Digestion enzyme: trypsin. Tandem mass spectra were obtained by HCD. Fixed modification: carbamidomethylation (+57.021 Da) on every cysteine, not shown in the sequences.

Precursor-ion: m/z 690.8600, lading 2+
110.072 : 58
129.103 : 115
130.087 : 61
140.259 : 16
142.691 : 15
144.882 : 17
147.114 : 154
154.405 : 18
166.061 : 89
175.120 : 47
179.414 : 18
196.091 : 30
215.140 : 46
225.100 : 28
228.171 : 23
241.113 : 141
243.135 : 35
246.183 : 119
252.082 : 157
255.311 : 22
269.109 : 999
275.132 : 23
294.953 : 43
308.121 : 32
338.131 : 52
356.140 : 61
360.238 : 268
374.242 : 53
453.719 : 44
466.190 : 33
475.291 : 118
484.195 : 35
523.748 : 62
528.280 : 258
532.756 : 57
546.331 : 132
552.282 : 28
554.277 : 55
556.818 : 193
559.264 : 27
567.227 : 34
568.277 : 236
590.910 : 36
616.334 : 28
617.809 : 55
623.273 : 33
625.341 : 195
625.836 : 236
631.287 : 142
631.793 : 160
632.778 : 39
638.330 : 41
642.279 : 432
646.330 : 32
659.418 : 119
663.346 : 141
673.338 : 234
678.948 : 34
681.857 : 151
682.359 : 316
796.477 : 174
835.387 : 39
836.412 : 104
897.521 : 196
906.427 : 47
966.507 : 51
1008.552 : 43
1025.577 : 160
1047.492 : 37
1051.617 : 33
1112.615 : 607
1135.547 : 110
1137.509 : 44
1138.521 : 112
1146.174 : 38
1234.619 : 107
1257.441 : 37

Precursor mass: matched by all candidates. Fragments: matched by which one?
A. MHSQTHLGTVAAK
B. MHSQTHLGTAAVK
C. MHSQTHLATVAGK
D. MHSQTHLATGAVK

Answer: D (MHSQTHLATGAVK). Count of matched b and y ions: 14 for A, 18 for B, 18 for C and 22 for D.

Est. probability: 99%
Peak annotations:
| m/z | ion |
|---|---|
| 110.072 | immonium H |
| 129.103 | y1-H2O |
| 130.087 | y1-NH3 |
| 147.114 | y1 |
| 225.100 | internal-HS |
| 228.171 | y2-H2O |
| 241.113 | a2 |
| 246.183 | y2 |
| 269.109 | b2 |
| 338.131 | b3-H2O |
| 356.140 | b3 |
| 374.242 | y4 |
| 453.719 | b8++ |
| 466.190 | b4-H2O |
| 475.291 | y5 |
| 484.195 | b4 |
| 523.748 | b10-H2O++ |
| 532.756 | b10++ |
| 546.331 | y6 |
| 556.818 | y11++ |
| 559.264 | b11-H2O++ |
| 567.227 | b5-H2O |
| 568.277 | b11++ |
| 616.334 | y12-H2O++ |
| 617.809 | b12++ |
| 625.341 | y12++ |
| 659.418 | y7 |
| 681.857 | prec-H2O++ |
| 682.359 | prec-NH3++ |
| 796.477 | y8 |
| 835.387 | b7 |
| 897.521 | y9 |
| 906.427 | b8 |
| 1008.552 | y10-NH3 |
| 1025.577 | y10 |
| 1047.492 | b10-NH3 |
| 1112.615 | y11 |
| 1135.547 | b11 |
| 1234.619 | b12 |